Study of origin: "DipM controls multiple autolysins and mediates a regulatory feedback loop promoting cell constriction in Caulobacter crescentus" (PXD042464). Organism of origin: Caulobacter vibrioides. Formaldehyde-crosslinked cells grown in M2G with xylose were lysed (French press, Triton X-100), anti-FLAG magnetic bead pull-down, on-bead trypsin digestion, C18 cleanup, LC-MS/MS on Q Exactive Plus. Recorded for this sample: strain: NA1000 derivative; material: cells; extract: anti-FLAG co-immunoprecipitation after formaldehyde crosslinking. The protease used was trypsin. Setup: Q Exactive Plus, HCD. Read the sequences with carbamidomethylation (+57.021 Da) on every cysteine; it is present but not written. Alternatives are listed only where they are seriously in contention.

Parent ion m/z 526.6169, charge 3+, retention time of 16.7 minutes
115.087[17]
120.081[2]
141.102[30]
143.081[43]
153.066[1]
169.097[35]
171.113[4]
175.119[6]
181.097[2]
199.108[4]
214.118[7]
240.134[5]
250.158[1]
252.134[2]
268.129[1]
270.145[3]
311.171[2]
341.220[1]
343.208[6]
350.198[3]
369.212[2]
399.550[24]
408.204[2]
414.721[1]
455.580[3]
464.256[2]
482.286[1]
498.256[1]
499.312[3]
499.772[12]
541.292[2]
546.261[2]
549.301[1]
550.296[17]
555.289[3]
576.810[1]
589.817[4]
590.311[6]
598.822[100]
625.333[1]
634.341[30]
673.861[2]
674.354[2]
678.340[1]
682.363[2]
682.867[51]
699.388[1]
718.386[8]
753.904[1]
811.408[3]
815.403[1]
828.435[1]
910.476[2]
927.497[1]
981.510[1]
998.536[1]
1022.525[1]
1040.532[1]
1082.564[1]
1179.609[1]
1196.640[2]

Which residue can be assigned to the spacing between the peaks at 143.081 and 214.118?
The residue mass of alanine (A) is 71.037, which matches the gap of 71.037.

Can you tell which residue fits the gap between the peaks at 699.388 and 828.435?
Subtraction gives 129.047, which matches the residue mass of glutamate (E) (129.043).

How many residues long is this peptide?
It contains 16 residues.

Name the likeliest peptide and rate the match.
AAAPAPTAVEAERPAR - 99%

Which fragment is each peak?
115.09 [a2], 141.10 [internal-AP-CO], 143.08 [b2], 169.10 [internal-AP], 171.11 [internal-AV], 175.12 [y1], 181.10 [internal-PT-H2O], 199.11 [internal-PT], 214.12 [b3], 240.13 [internal-AAP], 250.16 [y4²⁺], 252.13 [internal-APT-H2O], 270.15 [internal-APT], 311.17 [b4], 343.21 [y3], 350.20 [y6²⁺], 369.21 [internal-PTAV], 414.72 [y7²⁺], 455.58 [y13³⁺], 464.26 [y8²⁺], 482.29 [y4-NH3], 498.26 [internal-PTAVE], 499.31 [y4], 499.77 [y9²⁺], 541.29 [y10-H2O²⁺], 550.30 [y10²⁺], 589.82 [y11-H2O²⁺], 590.31 [y11-NH3²⁺], 598.82 [y11²⁺], 625.33 [y12-H2O²⁺], 634.34 [y12²⁺], 673.86 [y13-H2O²⁺], 674.35 [y13-NH3²⁺], 682.36 [y6-NH3], 682.87 [y13²⁺], 699.39 [y6], 718.39 [y14²⁺], 753.90 [y15²⁺], 811.41 [y7-NH3], 828.44 [y7], 910.48 [y8-NH3], 927.50 [y8], 981.51 [y9-NH3], 998.54 [y9], 1082.56 [y10-NH3], 1179.61 [y11-NH3], 1196.64 [y11]